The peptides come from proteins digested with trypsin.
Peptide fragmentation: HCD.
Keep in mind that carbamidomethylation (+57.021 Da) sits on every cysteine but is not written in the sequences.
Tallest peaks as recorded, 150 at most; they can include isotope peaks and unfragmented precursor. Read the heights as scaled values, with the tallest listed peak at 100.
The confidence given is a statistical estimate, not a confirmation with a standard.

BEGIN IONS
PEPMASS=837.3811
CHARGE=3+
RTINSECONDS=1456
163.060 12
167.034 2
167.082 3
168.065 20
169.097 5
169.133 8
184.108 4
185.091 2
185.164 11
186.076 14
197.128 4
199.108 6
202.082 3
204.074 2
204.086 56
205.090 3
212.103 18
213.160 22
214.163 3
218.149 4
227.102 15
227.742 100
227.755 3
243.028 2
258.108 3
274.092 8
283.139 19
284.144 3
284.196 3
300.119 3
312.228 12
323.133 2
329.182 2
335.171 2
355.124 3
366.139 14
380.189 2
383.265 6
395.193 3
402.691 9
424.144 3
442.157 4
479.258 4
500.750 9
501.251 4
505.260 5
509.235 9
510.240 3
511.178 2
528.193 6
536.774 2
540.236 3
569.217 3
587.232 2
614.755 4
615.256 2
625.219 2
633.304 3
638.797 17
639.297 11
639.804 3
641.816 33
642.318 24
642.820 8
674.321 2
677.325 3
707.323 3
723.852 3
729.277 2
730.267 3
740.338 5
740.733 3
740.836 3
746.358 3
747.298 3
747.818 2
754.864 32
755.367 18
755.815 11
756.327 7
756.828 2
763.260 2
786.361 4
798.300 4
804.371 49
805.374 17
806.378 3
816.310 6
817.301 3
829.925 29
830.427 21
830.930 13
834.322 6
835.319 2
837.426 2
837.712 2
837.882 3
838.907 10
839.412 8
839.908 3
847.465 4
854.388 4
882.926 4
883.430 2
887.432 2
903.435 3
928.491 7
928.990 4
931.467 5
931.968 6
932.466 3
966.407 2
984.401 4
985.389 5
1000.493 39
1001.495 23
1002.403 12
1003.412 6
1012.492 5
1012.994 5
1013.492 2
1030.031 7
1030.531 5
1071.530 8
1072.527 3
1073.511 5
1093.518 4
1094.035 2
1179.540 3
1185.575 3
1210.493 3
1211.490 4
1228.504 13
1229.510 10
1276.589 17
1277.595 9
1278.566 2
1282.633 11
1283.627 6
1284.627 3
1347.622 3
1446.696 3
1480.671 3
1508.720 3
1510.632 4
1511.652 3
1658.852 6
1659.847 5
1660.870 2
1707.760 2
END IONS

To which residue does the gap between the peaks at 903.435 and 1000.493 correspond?
gap=97.058; residue=proline (P); residue mass=97.053

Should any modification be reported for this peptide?
No modifications to list.

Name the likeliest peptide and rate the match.
QENSSNSSPAPEPNAPVPSDGTEAK [confident]

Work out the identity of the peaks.
804.371,y(8)+
1000.493,y(10)+
641.816,y(13)++
754.864,y(15)++
642.318,y(13)++ isotope
1001.495,y(10)+ isotope
283.139,internal PNA
755.367,y(15)++ isotope
805.374,y(8)+ isotope
1228.504,b(12)+
1002.403,b(10)+
1282.633,y(13)+
1229.510,b(12)+ isotope
500.750,y(10)++
509.235,internal PEPNA
402.691,y(8)++
1071.530,y(11)+
642.820,y(13)++ 2nd isotope
816.310,b(8)-H2O+
1003.412,b(10)+ isotope
834.322,b(8)+
1283.627,y(13)+ isotope
505.260,y(5)+
985.389,b(10)-NH3+
218.149,y(2)+
501.251,y(10)++ isotope
786.361,y(8)-H2O+
442.157,b(4)-NH3+
479.258,internal PNAPV
984.401,b(10)-H2O+
1211.490,b(12)-NH3+
1510.632,b(15)+
300.119,internal PSD
1185.575,y(12)+
746.358,y(15)-NH3++
355.124,b(3)-NH3+
903.435,y(9)+
395.193,internal PAPE
510.240,internal PEPNA isotope
1210.493,b(12)-H2O+
806.378,y(8)+ 2nd isotope
258.108,b(2)+
1072.527,y(11)+ isotope
817.301,b(8)-NH3+
1508.720,y(15)+
284.144,internal PNA isotope
707.323,y(7)+
1284.627,y(13)+ 2nd isotope
730.267,b(7)-NH3+
633.304,y(13)-NH3++
835.319,b(8)+ isotope
587.232,internal PSDGTE
380.189,internal PNAP
729.277,b(7)-H2O+
329.182,y(3)-H2O+